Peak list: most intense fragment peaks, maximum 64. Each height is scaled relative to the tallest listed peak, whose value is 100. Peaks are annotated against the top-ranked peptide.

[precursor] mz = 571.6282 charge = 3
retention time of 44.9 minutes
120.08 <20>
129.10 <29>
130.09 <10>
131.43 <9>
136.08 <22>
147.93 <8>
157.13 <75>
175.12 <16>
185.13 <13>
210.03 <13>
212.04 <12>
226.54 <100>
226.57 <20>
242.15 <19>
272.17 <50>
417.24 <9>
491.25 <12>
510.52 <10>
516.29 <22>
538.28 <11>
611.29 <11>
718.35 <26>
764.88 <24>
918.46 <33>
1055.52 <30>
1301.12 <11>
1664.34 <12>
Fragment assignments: {"175.12": "y1 +R", "516.29": "y5", "718.35": "y7 +SD", "918.46": "y9 +SL", "1055.52": "y10 +H", "491.25": "y14^3", "764.88": "y15^2 +G", "185.13": "b2 +AL", "242.15": "b3 +G", "157.13": "a2", "120.08": "F immonium"}
ID: ALGPTFAHSLSDGGVQR
Chance of being right: 0.90
Other possibilities: -
Mods: none
Elemental formula: C74H117N23O24
Monoisotopic mass: 1711.8642 Da
Intensity explained: 46%
Cleavages seen: 7 of 16
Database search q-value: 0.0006
Neutral mass: 1711.863 Da

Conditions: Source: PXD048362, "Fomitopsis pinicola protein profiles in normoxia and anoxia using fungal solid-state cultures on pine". Source species: Fomitopsis pinicola. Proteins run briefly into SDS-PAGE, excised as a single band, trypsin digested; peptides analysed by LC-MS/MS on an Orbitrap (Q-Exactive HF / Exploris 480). The enzyme used for digestion was trypsin. Instrument used: Orbitrap Exploris 480.